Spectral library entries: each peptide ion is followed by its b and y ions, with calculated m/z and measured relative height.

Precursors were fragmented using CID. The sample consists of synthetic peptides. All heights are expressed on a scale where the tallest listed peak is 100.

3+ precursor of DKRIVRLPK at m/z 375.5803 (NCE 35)
147.113 ... 7 y1 / 357.250 ... 36 y3 / 384.746 ... 29 b6++ / 441.288 ... 100 b7++ / 489.814 ... 43 b8++
505.353 ... 7 y8++ / 513.314 ... 7 b4

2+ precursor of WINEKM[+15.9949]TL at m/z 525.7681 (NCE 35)
233.150 ... 2 y2 / 254.644 ... 7 y4++ / 300.171 ... 9 b2 / 376.186 ... 1 y6++ / 380.185 ... 6 y3
409.697 ... 1 b6++ / 414.214 ... 8 b3 / 432.728 ... 2 y7++ / 460.221 ... 9 b7++ / 508.280 ... 100 y4
543.256 ... 2 b4 / 637.323 ... 3 y5 / 751.365 ... 27 y6 / 818.387 ... 3 b6 / 864.450 ... 1 y7
919.434 ... 2 b7

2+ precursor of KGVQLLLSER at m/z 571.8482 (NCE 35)
175.119 ... 8 y1 / 186.124 ... 2 b2 / 285.192 ... 10 b3 / 304.162 ... 4 y2 / 391.194 ... 25 y3
413.251 ... 7 b4 / 504.278 ... 37 y4 / 507.801 ... 3 y9++ / 526.335 ... 12 b5 / 617.362 ... 51 y5
639.419 ... 16 b6 / 730.446 ... 50 y6 / 752.503 ... 15 b7 / 839.535 ... 4 b8 / 858.504 ... 50 y7
957.573 ... 19 y8 / 968.578 ... 17 b9 / 1014.594 ... 100 y9

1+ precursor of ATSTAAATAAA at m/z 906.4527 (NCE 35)
475.251 ... 2 y6 / 503.246 ... 7 b6 / 574.283 ... 14 b7 / 647.336 ... 2 y8 / 675.331 ... 18 b8
746.368 ... 73 b9 / 817.405 ... 100 b10

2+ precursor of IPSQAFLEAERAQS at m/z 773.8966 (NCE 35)
298.176 ... 4 b3 / 305.146 ... 1 y3 / 395.688 ... 2 y7++ / 426.235 ... 6 b4 / 452.230 ... 2 y8++
461.247 ... 20 y4 / 497.272 ... 17 b5 / 525.764 ... 3 y9++ / 561.283 ... 2 y10++ / 590.289 ... 21 y5
621.828 ... 12 b11++ / 625.312 ... 8 y11++ / 644.340 ... 33 b6 / 657.346 ... 17 b12++ / 661.326 ... 54 y6
668.828 ... 8 y12++ / 717.355 ... 77 y13++ / 721.375 ... 100 b13++ / 757.424 ... 27 b7 / 790.369 ... 42 y7
886.467 ... 17 b8 / 903.453 ... 53 y8 / 957.504 ... 8 b9 / 1050.521 ... 63 y9 / 1086.547 ... 11 b10
1121.559 ... 31 y10 / 1242.648 ... 12 b11 / 1249.617 ... 6 y11 / 1313.685 ... 14 b12 / 1336.649 ... 20 y12
1433.702 ... 2 y13

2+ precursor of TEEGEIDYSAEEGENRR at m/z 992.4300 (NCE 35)
331.220 ... 3 y2 / 360.140 ... 4 b3 / 417.162 ... 3 b4 / 445.263 ... 14 y3 / 480.728 ... 2 y8++
524.244 ... 3 y9++ / 546.204 ... 5 b5 / 605.776 ... 100 y10++ / 631.327 ... 32 y5 / 659.288 ... 3 b6
663.289 ... 6 y11++ / 719.831 ... 35 y12++ / 760.370 ... 15 y6 / 774.315 ... 19 b7 / 784.353 ... 3 y13++
812.864 ... 73 y14++ / 877.385 ... 68 y15++ / 889.412 ... 2 y7 / 937.379 ... 4 b8 / 941.906 ... 3 y16++
960.449 ... 24 y8 / 1024.411 ... 2 b9 / 1047.481 ... 2 y9 / 1095.448 ... 2 b10 / 1210.545 ... 53 y10
1224.490 ... 3 b11 / 1325.572 ... 3 y11 / 1353.533 ... 5 b12 / 1539.597 ... 2 b14 / 1809.741 ... 4 b16

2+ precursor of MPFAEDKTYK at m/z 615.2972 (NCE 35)
229.101 ... 4 b2 / 310.176 ... 7 y2 / 327.676 ... 2 y5++ / 376.169 ... 15 b3 / 410.189 ... 1 b7++
411.224 ... 5 y3 / 427.716 ... 3 y7++ / 447.206 ... 5 b4 / 460.713 ... 3 b8++ / 501.251 ... 36 y8++
539.319 ... 21 y4 / 542.244 ... 3 b9++ / 549.777 ... 100 y9++ / 576.249 ... 8 b5 / 654.346 ... 8 y5
691.276 ... 18 b6 / 783.388 ... 17 y6 / 819.371 ... 7 b7 / 854.425 ... 23 y7 / 920.418 ... 3 b8
1001.494 ... 29 y8 / 1083.482 ... 13 b9 / 1098.547 ... 14 y9

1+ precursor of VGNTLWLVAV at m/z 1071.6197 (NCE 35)
587.355 ... 5 y5 / 671.351 ... 7 b6 / 784.435 ... 22 b7 / 883.504 ... 83 b8 / 954.541 ... 100 b9

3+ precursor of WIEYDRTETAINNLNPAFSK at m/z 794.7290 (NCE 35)
234.145 ... 8 y2 / 300.171 ... 16 b2 / 381.213 ... 11 y3 / 429.213 ... 6 b3 / 445.740 ... 2 y8++
452.250 ... 3 y4 / 502.762 ... 6 y9++ / 547.251 ... 5 b8++ / 549.303 ... 71 y5 / 559.304 ... 5 y10++
592.277 ... 2 b4 / 594.822 ... 2 y11++ / 597.775 ... 11 b9++ / 633.293 ... 43 b10++ / 645.346 ... 10 y12++
663.346 ... 80 y6 / 689.836 ... 33 b11++ / 707.304 ... 5 b5 / 709.867 ... 2 y13++ / 746.857 ... 37 b12++
760.391 ... 3 y14++ / 776.430 ... 44 y7 / 803.878 ... 11 b13++ / 838.442 ... 8 y15++ / 860.420 ... 76 b14++
863.405 ... 3 b6 / 890.473 ... 33 y8 / 895.955 ... 3 y16++ / 917.442 ... 50 b15++ / 964.452 ... 1 b7
965.968 ... 4 b16++ / 977.487 ... 22 y17++ / 1001.487 ... 18 b17++ / 1004.516 ... 73 y9 / 1042.008 ... 100 y18++
1075.021 ... 39 b18++ / 1093.495 ... 11 b8 / 1098.550 ... 3 y19++ / 1117.600 ... 16 y10 / 1118.537 ... 18 b19++
1188.637 ... 2 y11 / 1194.543 ... 6 b9 / 1265.580 ... 19 b10 / 1289.685 ... 3 y12 / 1378.664 ... 11 b11

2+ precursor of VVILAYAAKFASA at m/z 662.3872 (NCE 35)
248.124 ... 2 y3 / 312.228 ... 5 b3 / 395.193 ... 18 y4 / 425.312 ... 4 b4 / 465.295 ... 3 b9++
496.349 ... 12 b5 / 523.287 ... 23 y5 / 538.829 ... 16 b10++ / 574.347 ... 48 b11++ / 594.325 ... 21 y6
612.853 ... 8 y12++ / 617.863 ... 100 b12++ / 730.450 ... 22 b7 / 801.487 ... 31 b8 / 828.425 ... 22 y8
899.462 ... 11 y9 / 929.582 ... 44 b9 / 1012.546 ... 6 y10 / 1076.650 ... 16 b10 / 1147.687 ... 60 b11